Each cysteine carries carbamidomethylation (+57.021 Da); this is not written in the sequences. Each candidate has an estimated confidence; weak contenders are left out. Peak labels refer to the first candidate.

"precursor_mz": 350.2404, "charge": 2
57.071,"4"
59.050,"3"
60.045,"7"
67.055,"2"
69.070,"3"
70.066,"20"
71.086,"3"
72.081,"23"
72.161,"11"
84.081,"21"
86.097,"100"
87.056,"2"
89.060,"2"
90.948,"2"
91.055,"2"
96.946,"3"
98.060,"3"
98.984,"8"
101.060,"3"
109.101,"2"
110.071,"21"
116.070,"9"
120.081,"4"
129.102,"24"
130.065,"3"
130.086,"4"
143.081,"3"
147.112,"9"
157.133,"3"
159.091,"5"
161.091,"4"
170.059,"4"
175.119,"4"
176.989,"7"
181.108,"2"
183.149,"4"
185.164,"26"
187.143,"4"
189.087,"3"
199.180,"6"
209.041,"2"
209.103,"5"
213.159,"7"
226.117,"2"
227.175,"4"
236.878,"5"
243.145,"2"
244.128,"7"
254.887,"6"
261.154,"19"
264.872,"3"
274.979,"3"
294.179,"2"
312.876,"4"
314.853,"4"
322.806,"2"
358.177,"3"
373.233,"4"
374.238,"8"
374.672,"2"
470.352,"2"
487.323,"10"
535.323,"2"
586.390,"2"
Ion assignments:
y_1+ 147.112
y_5+ 487.323
y_6+ 586.390
b_2+ 213.159
y_1-H2O+ 129.102
y_1-NH3+ 130.086
a_2+ 185.164
Imm-V 72.081
Imm-K-NH3 84.081
Imm-L/I 86.097
Call: LVAVLGK
Estimated confidence: 0.80
Observed mass: 698.466 Da

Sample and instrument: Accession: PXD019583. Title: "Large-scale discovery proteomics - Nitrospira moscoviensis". Taxon: Nitrospira moscoviensis. The sample: run type: fraction series; strain: M-1; genome: NZ_CP011801.1; material: cells; medium: NOB mineral salts medium with nitrite; setting: membrane bioreactor, steady state; extract: soluble protein fraction, high pH reversed-phase fractionated; fraction: high pH fraction 6. Enzyme used for proteolysis: trypsin. Recorded on Q Exactive.